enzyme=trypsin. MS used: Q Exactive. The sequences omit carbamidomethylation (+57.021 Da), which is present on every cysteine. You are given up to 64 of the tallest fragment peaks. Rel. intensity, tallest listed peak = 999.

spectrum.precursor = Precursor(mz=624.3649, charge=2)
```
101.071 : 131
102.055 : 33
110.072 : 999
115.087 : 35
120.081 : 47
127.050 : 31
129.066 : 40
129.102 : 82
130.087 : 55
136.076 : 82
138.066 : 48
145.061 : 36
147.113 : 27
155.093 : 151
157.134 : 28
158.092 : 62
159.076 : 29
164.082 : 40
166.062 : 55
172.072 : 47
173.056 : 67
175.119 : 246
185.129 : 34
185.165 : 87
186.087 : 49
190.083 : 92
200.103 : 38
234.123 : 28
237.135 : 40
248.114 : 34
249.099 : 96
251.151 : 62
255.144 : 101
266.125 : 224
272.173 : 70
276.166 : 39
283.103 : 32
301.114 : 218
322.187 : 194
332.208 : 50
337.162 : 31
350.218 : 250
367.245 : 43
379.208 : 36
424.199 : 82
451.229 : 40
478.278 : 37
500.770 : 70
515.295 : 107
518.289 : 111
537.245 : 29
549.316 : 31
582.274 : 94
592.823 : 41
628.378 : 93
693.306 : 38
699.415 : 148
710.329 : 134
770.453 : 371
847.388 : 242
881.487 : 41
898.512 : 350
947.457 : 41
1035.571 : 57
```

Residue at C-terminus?
It is arginine (R).

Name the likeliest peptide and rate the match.
VLHQAALGSVPR
Conf.: 99%

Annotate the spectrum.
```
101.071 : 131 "imm. Q"
102.055 : 33 "?"
110.072 : 999 "imm. H"
115.087 : 35 "?"
120.081 : 47 "?"
127.050 : 31 "GS-H2O internal"
129.066 : 40 "?"
129.102 : 82 "?"
130.087 : 55 "?"
136.076 : 82 "?"
138.066 : 48 "?"
145.061 : 36 "GS internal"
147.113 : 27 "?"
155.093 : 151 "?"
157.134 : 28 "AL-CO internal"
158.092 : 62 "y1-NH3"
159.076 : 29 "?"
164.082 : 40 "?"
166.062 : 55 "?"
172.072 : 47 "?"
173.056 : 67 "?"
175.119 : 246 "y1"
185.129 : 34 "AL internal"
185.165 : 87 "a2"
186.087 : 49 "?"
190.083 : 92 "?"
200.103 : 38 "QA internal"
234.123 : 28 "?"
237.135 : 40 "?"
248.114 : 34 "?"
249.099 : 96 "?"
251.151 : 62 "LH internal"
255.144 : 101 "y2-NH3"
266.125 : 224 "HQ internal"
272.173 : 70 "y2"
276.166 : 39 "?"
283.103 : 32 "?"
301.114 : 218 "?"
322.187 : 194 "?"
332.208 : 50 "b3-H2O"
337.162 : 31 "HQA internal"
350.218 : 250 "b3"
367.245 : 43 "?"
379.208 : 36 "LHQ internal"
424.199 : 82 "?"
451.229 : 40 "?"
478.278 : 37 "b4"
500.770 : 70 "?"
515.295 : 107 "y5"
518.289 : 111 "y10++"
537.245 : 29 "?"
549.316 : 31 "b5"
582.274 : 94 "?"
592.823 : 41 "?"
628.378 : 93 "y6"
693.306 : 38 "?"
699.415 : 148 "y7"
710.329 : 134 "?"
770.453 : 371 "y8"
847.388 : 242 "?"
881.487 : 41 "y9-NH3"
898.512 : 350 "y9"
947.457 : 41 "?"
1035.571 : 57 "y10"
```

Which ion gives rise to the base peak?
The ion imm. H accounts for m/z 110.072: the immonium ion of histidine.

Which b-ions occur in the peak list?
b3, b4 and b5.

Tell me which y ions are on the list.
y1, y2, y5, y6, y7, y8, y9 and y10.